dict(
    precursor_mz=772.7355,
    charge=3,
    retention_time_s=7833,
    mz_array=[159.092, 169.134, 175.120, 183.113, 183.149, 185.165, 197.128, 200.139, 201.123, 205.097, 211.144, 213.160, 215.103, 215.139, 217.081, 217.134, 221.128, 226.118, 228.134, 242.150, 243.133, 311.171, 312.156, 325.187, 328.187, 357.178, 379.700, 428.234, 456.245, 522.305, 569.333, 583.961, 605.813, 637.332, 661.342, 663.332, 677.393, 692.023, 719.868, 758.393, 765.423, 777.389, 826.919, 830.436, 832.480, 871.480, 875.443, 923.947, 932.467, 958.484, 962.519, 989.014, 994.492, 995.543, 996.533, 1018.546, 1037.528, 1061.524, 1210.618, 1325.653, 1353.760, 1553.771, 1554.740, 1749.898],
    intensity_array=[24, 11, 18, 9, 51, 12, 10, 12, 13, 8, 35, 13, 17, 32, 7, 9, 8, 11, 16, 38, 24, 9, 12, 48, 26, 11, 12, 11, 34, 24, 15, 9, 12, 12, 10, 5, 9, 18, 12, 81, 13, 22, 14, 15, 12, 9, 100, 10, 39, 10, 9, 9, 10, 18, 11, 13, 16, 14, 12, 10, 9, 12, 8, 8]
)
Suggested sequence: LEPLNPVDLDNW(diox)IKDYALR, 85%; alternatively other, 15%
Mods: dioxidation on W12 | Error: +2.1 ppm | Bond coverage: 13 of 18 | Residues the ladder does not order: L1-E2, N11-I13, Y16-L18
Peak annotations:
W immonium: 159.09
y1: 175.12
a2: 215.14
b2: 243.13
internal NPV: 311.17
internal PVD: 312.16
internal PLN: 325.19
internal VDL: 328.19
y4: 522.31
y9^2: 605.81
y5: 637.33
y10^2: 663.33
y17^3: 692.02
y11^2: 719.87
y6: 765.42
y12^2: 777.39
y13^2: 826.92
y14^2: 875.44
y15-NH3^2: 923.95
y15^2: 932.47
y16^2: 989.01
y17^2: 1037.53
y9: 1210.62
y10: 1325.65
y12: 1553.77
y14: 1749.90

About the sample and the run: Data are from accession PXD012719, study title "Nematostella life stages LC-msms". Taxon: Nematostella vectensis. Protease: trypsin. Precursors were fragmented using HCD; instrument: Q Exactive.